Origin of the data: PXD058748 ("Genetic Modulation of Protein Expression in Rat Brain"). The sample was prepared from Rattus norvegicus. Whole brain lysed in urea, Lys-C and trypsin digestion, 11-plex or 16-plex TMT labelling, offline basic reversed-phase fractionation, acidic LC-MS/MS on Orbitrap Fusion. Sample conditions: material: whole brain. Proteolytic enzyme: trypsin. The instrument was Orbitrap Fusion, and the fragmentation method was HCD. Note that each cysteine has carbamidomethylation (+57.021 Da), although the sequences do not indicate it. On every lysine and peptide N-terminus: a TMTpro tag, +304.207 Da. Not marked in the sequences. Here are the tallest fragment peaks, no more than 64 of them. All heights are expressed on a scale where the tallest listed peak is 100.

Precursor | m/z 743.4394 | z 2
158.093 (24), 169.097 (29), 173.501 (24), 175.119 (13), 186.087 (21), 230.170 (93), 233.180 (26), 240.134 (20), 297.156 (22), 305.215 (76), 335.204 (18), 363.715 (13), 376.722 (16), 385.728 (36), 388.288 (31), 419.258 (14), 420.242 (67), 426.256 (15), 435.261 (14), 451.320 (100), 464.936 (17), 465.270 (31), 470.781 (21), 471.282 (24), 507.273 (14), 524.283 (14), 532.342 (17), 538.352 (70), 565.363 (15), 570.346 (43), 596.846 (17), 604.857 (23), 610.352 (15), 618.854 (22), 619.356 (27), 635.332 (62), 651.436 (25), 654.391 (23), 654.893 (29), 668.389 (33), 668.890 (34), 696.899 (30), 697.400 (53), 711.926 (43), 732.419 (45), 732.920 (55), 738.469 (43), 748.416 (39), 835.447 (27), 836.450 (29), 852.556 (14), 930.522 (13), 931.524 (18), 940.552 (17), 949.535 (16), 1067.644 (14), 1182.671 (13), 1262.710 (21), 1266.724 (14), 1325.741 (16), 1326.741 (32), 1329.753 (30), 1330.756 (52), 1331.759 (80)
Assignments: y1 +K 451.320 | y2 +S 538.352 | y3 +I 651.436 | y4 +S 738.469 | b1 +N 419.258 | b3 +SE 635.332 | b4 +L 748.416 | b5 +S 835.447 | b6-H2O 930.522 | tag ion 305.215
Best hit: NSELSISK
Chance of being right: 99%
PTMs: only the fixed ones
Theoretical neutral mass: 1484.8696 Da
Error: -3.6 ppm
Matched intensity: 24%
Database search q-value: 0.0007
Organism: Rattus norvegicus
Precursor neutral mass: 1484.864 Da
Order taken from the database: S2-E3